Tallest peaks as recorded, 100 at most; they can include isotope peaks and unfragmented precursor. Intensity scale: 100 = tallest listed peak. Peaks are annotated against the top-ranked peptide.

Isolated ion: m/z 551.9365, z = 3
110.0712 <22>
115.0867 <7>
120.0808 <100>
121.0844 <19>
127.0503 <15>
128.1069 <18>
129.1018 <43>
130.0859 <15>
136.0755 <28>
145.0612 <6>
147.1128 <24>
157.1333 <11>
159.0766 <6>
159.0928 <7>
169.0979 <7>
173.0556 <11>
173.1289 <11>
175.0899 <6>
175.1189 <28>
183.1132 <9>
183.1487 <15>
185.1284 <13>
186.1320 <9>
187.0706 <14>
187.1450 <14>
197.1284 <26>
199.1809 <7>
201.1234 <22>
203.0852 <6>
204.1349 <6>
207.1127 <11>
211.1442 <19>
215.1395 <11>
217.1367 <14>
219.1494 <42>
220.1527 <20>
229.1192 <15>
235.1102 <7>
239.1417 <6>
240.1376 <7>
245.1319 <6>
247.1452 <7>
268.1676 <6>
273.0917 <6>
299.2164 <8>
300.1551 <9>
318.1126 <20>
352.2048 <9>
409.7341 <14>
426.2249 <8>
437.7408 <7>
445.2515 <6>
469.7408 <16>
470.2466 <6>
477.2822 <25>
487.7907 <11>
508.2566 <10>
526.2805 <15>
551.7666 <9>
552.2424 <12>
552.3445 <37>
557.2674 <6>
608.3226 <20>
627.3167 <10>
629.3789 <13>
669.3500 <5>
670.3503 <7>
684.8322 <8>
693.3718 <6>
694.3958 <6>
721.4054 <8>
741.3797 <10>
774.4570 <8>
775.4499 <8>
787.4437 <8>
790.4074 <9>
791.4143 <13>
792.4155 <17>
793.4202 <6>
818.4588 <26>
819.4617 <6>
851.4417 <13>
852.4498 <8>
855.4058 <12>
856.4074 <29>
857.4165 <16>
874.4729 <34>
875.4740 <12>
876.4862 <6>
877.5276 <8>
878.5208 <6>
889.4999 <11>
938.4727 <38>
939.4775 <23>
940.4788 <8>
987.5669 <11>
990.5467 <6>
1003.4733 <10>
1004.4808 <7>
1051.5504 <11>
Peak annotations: 938.4727 y8; 874.4729 y8-CH4SO; 175.1189 y1; 939.4775 y8 isotope; 469.7408 y8^2+; 526.2805 y9^2+; 851.4417 y7; 875.4740 y8-CH4SO isotope; 173.0556 b2; 1051.5504 y9; 508.2566 y4; 627.3167 y11^2+; 741.3797 y13^2+; 940.4788 y8 2nd isotope; 684.8322 y12^2+; 852.4498 y7 isotope; 426.2249 y7^2+; 787.4437 y7-CH4SO; 437.7408 y8-CH4SO^2+; 145.0612 a2; 470.2466 y8^2+ isotope; 693.3718 y5
Interpretation: GDIDAMISSAK(+57.02)SM(+15.99)VR
Conf.: probable, 90%
Mods: carbamidomethylation on K11 and oxidation on M13
Precursor mass error: +0.9 ppm
Share of listed intensity explained: 21%
Cleavages seen: 9 of 14
Protein match: Laminin subunit alpha-3 (LAMA3, Q16787)
Location: 2279-2293
Species: Homo sapiens
Measured neutral mass: 1652.788 Da
Residues the ladder does not order: G1-D2, A5-M6, S9-A10, S12-V14

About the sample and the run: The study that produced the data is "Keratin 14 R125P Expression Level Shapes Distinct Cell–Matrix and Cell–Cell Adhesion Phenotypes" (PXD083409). Derived from Homo sapiens. The sample: material: integrin adhesion complexes from keratinocytes; time: 72 h culture; extract: DTBP-crosslinked integrin adhesion complex isolation, in-gel trypsin digestion. The enzyme used for digestion was trypsin. Measurements were performed with Q Exactive HF as the instrument.